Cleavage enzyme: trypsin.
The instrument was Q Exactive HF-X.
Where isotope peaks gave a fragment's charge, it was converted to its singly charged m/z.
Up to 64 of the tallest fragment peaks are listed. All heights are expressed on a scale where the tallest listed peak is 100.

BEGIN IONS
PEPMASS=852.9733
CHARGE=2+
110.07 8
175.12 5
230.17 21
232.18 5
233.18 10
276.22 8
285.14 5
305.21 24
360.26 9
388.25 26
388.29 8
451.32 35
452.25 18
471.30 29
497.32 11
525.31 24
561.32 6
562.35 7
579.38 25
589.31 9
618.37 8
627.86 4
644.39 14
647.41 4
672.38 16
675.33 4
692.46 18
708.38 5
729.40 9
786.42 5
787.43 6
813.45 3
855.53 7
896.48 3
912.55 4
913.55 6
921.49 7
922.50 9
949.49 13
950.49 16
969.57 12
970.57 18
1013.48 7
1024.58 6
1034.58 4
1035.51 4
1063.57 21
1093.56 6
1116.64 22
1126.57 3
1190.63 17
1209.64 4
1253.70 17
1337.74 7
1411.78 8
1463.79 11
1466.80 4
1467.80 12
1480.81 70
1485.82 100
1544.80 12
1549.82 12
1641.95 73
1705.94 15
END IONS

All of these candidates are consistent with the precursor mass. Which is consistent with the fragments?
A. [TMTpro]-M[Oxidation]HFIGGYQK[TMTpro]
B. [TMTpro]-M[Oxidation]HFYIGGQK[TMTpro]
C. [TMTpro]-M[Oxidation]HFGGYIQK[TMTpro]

C, peptide [TMTpro]-M[Oxidation]HFGGYIQK[TMTpro].

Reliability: very strong, 99%
Assignments:
y1 451.32
y2 579.38
b2-64 525.31
intact tag 305.21
y7 1116.64
b1 452.25
y3 692.46
b8-64 1190.63
y8 1253.70
b3-64 672.38
b6-64 949.49
y6 969.57
b4-64 729.40
b2 589.31
H immonium 110.07
y4 855.53
b6 1013.48
y2-17 562.35
a2 561.32
a3 708.38
b5-64 786.42
y5 912.55
b7 1126.57